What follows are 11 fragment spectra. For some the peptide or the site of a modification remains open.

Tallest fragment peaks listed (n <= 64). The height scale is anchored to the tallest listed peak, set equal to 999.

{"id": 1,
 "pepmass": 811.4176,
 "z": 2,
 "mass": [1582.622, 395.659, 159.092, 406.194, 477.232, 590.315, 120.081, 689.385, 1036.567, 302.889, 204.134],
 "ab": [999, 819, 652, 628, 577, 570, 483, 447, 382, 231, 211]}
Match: LNGDWFSIVLASDK(cam) [30%]; or LNGDWFSIVLASD(cam)K [10%]
Fragment annotation under the best match: imm F = 120.081, imm W = 159.092, y1 = 204.134, y3 = 406.194, y4 = 477.232, y5 = 590.315, y6 = 689.385, y9 = 1036.567

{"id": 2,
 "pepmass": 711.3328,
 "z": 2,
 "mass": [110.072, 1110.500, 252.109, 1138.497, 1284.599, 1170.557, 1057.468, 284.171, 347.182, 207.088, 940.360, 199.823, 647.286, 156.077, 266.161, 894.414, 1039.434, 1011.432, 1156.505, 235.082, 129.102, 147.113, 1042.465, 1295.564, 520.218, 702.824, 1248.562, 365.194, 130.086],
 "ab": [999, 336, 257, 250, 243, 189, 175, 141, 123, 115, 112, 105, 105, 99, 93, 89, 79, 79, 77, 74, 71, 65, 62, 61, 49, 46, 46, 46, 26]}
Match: HNLYTC(cam)EVVHK + a sodium ion in place of a proton (+21.982 Da) (site open) [90%]
Fragment annotation: imm H = 110.072, y1-H2O = 129.102, y1-NH3 = 130.086, y1 = 147.113, b2-NH3 = 235.082, b2 = 252.109, y2-H2O = 266.161, y2 = 284.171, b3-H2O = 347.182, b3 = 365.194, b8(2+) = 520.218, p-NH3(2+) = 702.824, y7 = 894.414, b7 = 940.360, a8 = 1011.432, b8 = 1039.434, y8 = 1057.468, a9 = 1110.500, b9 = 1138.497, y9 = 1170.557, y10 = 1284.599

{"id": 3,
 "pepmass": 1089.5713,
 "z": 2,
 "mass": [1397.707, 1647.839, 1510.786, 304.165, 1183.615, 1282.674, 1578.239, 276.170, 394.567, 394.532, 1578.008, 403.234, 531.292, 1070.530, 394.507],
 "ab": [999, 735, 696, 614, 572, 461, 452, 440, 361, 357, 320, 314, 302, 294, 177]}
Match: (cam)-VFVQHIDVLENSLGFTFR [40%]
Fragment annotation: a2 = 276.170, b2 = 304.165, b3 = 403.234, b4 = 531.292, y9 = 1070.530, y10 = 1183.615, y11 = 1282.674, y12 = 1397.707, y13 = 1510.786, y14 = 1647.839

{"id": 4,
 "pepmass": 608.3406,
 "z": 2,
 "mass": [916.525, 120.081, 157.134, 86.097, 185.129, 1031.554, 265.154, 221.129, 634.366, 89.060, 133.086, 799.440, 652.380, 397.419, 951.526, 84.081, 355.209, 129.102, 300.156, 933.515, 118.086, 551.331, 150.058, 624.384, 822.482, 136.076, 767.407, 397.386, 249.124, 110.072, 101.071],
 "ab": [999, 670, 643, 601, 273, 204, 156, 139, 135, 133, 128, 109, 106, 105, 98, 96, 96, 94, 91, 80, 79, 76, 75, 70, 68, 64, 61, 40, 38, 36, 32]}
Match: ALDPTRPVTFV [65%]
Fragment annotation: imm L/I = 86.097, y1 = 118.086, imm F = 120.081, a2 = 157.134, b2 = 185.129, internal TF-CO = 221.129, internal TF = 249.124, y2 = 265.154, b3 = 300.156, internal PTR = 355.209, internal PTRPV = 551.331, internal PTRPVT = 652.380, y8 = 916.525, b9-H2O = 933.515, b9 = 951.526, y9 = 1031.554

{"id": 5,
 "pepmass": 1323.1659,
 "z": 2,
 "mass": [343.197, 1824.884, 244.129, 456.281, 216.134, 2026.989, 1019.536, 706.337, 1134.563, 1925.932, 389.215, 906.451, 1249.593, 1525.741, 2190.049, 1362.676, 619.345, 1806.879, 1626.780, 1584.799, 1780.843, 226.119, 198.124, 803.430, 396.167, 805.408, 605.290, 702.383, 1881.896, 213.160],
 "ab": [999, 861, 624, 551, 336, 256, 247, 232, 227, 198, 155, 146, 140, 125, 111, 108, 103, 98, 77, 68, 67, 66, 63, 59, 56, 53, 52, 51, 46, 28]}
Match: (cam)-SVVLYTTPTTYIDDITVTTDVDR [75%]
Fragment annotation: internal VL = 213.160, a2 = 216.134, b2-H2O = 226.119, b2 = 244.129, b3 = 343.197, y3 = 389.215, b4 = 456.281, y5 = 605.290, b5 = 619.345, b6-H2O = 702.383, y6 = 706.337, b7-H2O = 803.430, y7 = 805.408, y8 = 906.451, b9 = 1019.536, y10 = 1134.563, y11 = 1249.593, y12 = 1362.676, y13 = 1525.741, b14 = 1626.780, y16-H2O = 1806.879, y16 = 1824.884, y17 = 1925.932, y18 = 2026.989, y19 = 2190.049

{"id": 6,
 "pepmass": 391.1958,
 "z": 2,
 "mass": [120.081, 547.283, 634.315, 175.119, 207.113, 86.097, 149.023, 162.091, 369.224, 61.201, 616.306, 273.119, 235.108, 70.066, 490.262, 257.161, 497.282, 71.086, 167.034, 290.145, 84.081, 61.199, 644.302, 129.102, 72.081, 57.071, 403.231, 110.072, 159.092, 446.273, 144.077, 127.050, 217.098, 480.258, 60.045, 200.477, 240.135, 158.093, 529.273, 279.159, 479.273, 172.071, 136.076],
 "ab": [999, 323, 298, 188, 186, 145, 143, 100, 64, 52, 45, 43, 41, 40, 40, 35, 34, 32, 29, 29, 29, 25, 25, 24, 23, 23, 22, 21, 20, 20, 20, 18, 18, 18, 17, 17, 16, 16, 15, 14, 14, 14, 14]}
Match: FSGSIDR [99%]
Theoretical neutral mass: 780.3766 Da; Precursor mass error: +0.5 ppm; Stretches of unproven order: none
Fragment annotation: imm S = 60.045, imm L/I = 86.097, imm F = 120.081, y1-NH3 = 158.093, y1 = 175.119, a2 = 207.113, b2-H2O = 217.098, b2 = 235.108, y2-NH3 = 273.119, y2 = 290.145, y3 = 403.231, y4 = 490.262, y5-H2O = 529.273, y5 = 547.283, y6-H2O = 616.306, y6 = 634.315

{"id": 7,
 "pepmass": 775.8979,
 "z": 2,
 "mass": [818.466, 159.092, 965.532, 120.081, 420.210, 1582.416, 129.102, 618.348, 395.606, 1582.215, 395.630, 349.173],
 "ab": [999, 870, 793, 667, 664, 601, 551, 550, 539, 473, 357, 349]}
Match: LNGDWFSIVVASDK [85%]
Theoretical neutral mass: 1549.7777 Da; Precursor mass error: +2.3 ppm; Stretches of unproven order: L1-W5, S7-I8, S12-K14
Fragment annotation: imm F = 120.081, y1-H2O = 129.102, imm W = 159.092, y3 = 349.173, y4 = 420.210, y6 = 618.348, y8 = 818.466, y9 = 965.532

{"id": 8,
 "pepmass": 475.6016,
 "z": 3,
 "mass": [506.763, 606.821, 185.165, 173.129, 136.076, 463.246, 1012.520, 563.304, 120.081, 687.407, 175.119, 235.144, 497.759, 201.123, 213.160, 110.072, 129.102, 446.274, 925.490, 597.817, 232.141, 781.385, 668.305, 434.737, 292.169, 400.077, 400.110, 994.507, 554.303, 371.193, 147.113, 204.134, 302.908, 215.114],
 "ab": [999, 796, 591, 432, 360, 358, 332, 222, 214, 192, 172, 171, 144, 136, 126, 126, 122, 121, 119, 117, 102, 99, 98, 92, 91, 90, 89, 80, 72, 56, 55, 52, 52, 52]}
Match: VISLSGEH(cam)SIIGR [60%]; or VISLSGE(cam)HSIIGR [15%]
Fragment annotation under the best match: imm H = 110.072, internal IS-CO = 173.129, y1 = 175.119, a2 = 185.165, internal IS = 201.123, b2 = 213.160, y2-NH3 = 215.114, y2 = 232.141, y7(2+) = 434.737, y8(2+) = 463.246, y9-H2O(2+) = 497.759, y9(2+) = 506.763, y10-H2O(2+) = 554.303, y10(2+) = 563.304, y11-H2O(2+) = 597.817, y11(2+) = 606.821, y8 = 925.490, y9-H2O = 994.507, y9 = 1012.520

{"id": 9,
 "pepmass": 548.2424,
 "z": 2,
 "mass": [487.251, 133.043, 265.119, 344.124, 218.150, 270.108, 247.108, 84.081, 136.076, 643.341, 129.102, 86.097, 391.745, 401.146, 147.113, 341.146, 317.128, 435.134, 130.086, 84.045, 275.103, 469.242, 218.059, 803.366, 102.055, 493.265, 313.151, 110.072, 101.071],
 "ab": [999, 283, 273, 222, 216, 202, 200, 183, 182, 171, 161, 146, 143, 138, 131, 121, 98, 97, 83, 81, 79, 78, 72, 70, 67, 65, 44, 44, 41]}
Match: EYC(cam)GVPGDAK [99%]
Theoretical neutral mass: 1094.4703 Da; Precursor mass error: -0.0 ppm; Protein match: Protein AMBP (Ambp, A0A8L2Q3T3); Residues: 334-343; Taxon: Rattus norvegicus; Stretches of unproven order: E1-Y2, G4-V5, P6-D8
Fragment annotation: imm E-H2O = 84.045, imm K-NH3 = 84.081, a1 = 102.055, y1-H2O = 129.102, y1-NH3 = 130.086, imm C(cam) = 133.043, imm Y = 136.076, y1 = 147.113, internal C(cam)G = 218.059, y2 = 218.150, a2 = 265.119, internal PGD = 270.108, b2-H2O = 275.103, internal C(cam)GV = 317.128, internal PGDA = 341.146, b3-H2O = 435.134, y5-H2O = 469.242, y5 = 487.251, y7 = 643.341, y8 = 803.366

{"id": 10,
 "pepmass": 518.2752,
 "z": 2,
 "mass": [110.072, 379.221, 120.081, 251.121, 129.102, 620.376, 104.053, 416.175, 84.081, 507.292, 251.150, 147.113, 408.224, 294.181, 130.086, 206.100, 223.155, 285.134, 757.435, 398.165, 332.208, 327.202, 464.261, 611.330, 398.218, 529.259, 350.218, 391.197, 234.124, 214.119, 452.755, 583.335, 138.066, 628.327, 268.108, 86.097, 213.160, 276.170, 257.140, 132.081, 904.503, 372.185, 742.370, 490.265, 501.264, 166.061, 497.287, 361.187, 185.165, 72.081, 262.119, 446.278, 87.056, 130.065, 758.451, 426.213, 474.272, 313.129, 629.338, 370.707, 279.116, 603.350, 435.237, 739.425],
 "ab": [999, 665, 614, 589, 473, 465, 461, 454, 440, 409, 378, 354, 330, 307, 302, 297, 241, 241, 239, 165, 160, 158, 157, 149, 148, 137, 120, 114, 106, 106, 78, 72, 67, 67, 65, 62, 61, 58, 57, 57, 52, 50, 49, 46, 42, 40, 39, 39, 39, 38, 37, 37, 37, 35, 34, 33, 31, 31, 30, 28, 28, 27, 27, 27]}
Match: MFHLVNFK [99%]
Theoretical neutral mass: 1034.5372 Da; Precursor mass error: -1.3 ppm; Stretches of unproven order: none
Fragment annotation: imm V = 72.081, imm K-NH3 = 84.081, imm L/I = 86.097, imm N = 87.056, imm M = 104.053, imm H = 110.072, imm F = 120.081, y1-H2O = 129.102, y1-NH3 = 130.086, y1 = 147.113, internal LV-CO = 185.165, internal LV = 213.160, internal VN = 214.119, internal HL-CO = 223.155, internal NF-CO = 234.124, a2 = 251.121, internal HL = 251.150, internal FH-CO = 257.140, internal NF = 262.119, y2-H2O = 276.170, b2 = 279.116, internal FH = 285.134, y2 = 294.181, internal LVN = 327.202, internal HLV = 350.218, internal VNF = 361.187, y6-NH3(2+) = 370.707, y6(2+) = 379.221, y3-NH3 = 391.197, b3-H2O = 398.165, internal FHL = 398.218, y3 = 408.224, b3 = 416.175, y7(2+) = 452.755, internal HLVN = 464.261, internal LVNF = 474.272, y4-NH3 = 490.265, internal FHLV = 497.287, a4 = 501.264, y4 = 507.292, b4 = 529.259, y5-NH3 = 603.350, y5 = 620.376, b5 = 628.327, b6 = 742.370, y6 = 757.435, y7 = 904.503

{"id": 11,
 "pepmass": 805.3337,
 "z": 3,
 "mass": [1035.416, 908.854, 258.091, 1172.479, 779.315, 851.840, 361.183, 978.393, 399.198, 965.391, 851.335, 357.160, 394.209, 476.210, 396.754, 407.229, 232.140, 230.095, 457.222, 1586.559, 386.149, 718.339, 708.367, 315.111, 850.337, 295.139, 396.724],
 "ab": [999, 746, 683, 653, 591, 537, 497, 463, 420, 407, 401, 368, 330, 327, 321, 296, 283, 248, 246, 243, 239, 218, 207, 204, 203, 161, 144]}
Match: AGPC(cam)VIN(deam)GSPC(cam)QHGGAC(cam)VDDEGR [90%]
Theoretical neutral mass: 2412.9845 Da; Precursor mass error: -2.2 ppm; Protein match: Protein delta homolog 1 (Dlk1, O70534); Residues: 128-150; Taxon: Rattus norvegicus; Stretches of unproven order: A1-C4, G8-S9, P10-Q12, G15-A16, C17-D19, G22-R23
Fragment annotation: y4-NH3(2+) = 230.095, y2 = 232.140, internal PC(cam) = 258.091, internal GPC(cam) = 315.111, internal PC(cam)V = 357.160, y3 = 361.183, b4 = 386.149, y4 = 476.210, y14(2+) = 779.315, y7 = 850.337, y16(2+) = 851.335, y16(2+) iso1 = 851.840, y17(2+) = 908.854, y18(2+) = 965.391, y9 = 978.393, y10 = 1035.416, y11 = 1172.479

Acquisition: Sampled organism(s): Rattus norvegicus. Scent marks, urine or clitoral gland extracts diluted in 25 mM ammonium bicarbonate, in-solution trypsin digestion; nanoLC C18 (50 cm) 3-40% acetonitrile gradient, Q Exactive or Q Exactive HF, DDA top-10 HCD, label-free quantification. The protease used was trypsin.